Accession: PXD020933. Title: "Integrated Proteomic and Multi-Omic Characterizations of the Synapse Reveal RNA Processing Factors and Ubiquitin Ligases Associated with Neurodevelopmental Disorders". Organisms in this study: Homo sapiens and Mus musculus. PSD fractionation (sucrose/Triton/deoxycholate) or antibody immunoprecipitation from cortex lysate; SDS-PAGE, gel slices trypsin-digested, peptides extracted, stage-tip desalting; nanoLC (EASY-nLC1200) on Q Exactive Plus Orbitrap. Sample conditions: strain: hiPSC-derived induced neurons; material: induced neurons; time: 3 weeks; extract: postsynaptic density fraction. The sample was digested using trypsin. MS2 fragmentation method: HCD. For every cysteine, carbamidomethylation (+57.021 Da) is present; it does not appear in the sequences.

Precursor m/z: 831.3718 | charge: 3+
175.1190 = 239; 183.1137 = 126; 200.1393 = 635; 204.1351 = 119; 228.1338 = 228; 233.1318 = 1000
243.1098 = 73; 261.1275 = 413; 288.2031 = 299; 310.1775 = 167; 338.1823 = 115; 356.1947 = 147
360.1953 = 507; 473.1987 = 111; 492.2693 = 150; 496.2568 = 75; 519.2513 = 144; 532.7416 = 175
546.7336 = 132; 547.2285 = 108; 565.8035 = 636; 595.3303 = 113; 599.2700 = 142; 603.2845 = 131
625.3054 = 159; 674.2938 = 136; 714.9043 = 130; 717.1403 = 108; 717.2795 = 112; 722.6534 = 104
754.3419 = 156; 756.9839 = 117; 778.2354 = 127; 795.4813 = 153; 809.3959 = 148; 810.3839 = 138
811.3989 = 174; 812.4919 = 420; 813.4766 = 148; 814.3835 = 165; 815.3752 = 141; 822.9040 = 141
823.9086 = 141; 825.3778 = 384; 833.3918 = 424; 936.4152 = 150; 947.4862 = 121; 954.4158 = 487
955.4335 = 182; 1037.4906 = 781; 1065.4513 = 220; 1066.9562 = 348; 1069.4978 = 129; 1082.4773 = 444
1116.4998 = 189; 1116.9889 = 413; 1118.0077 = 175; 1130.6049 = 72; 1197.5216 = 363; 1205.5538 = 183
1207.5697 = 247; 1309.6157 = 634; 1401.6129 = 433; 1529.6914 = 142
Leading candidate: M[+15.9949]IVTENQMQGFCPESEEKYR, very high, 99%
Monoisotopic mass: 2491.0818 Da
Mass error: +4.7 ppm
Intensity explained: 37%
Backbone bonds with an ion: 10 of 19
Source protein: P2X purinoceptor 3 (P2RX3, P56373)
Species: Homo sapiens
Neutral mass: 2491.094 Da
Residues the ladder does not order: M1-I2, T4-M8, G10-F11, P13-E14, S15-E16, E17-K18
Explained peaks: 175.1190 y(1), 233.1318 a(2), 261.1275 b(2), 338.1823 y(2), 360.1953 b(3), 473.1987 int TENQ, 519.2513 y(8)++, 595.3303 y(4), 599.2700 y(9)++, 811.3989 y(6), 814.3835 b(7)-H2O, 825.3778 parent-H2O+++, 1037.4906 y(8), 1066.9562 y(17)++, 1116.4998 y(18)++, 1197.5216 y(9), 1401.6129 y(11), 1529.6914 y(12)